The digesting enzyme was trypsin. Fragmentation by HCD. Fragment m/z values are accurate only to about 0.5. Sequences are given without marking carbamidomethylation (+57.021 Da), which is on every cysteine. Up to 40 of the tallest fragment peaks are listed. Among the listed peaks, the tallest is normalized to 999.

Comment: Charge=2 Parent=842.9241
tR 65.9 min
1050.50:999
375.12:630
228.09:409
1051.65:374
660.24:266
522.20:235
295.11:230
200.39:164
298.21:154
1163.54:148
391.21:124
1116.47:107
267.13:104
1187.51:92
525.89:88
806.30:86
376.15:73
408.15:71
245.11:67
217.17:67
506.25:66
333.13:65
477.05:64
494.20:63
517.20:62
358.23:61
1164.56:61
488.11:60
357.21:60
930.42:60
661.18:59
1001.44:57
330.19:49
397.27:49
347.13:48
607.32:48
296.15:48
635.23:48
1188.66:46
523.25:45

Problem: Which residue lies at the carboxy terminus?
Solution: The residue is lysine (K).

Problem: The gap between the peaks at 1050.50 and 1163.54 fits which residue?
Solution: Gap 113.04: leucine or isoleucine (L/I), residue mass 113.08.

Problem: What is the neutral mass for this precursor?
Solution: The expression (m/z − 1.00728) × 2 evaluates to 1683.834 Da.

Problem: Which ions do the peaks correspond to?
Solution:
228.09,b2+
347.13,a3+
357.21,b3-H2O+
358.23,b3-NH3+
375.12,b3+
376.15,b3+ M+1
391.21,y3+
494.20,a4+
506.25,y4+
522.20,b4+
523.25,b4+ M+1
525.89,y9++
607.32,a5+
635.23,b5+
806.30,y7+
1050.50,y9+
1051.65,y9+ M+1
1163.54,y10+
1164.56,y10+ M+1

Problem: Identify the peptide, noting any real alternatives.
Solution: {"NIFFIPFGQDDPFK": "confident"}

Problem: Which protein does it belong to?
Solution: Dipicolinate synthase subunit B (dpaB, Q04810), residues 150 to 163.

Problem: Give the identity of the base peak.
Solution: What appears at m/z 1050.50 is y9+, namely the last 9 residues (PFGQDDPFK), charge 1+.

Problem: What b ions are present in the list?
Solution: b2, b3, b4 and b5.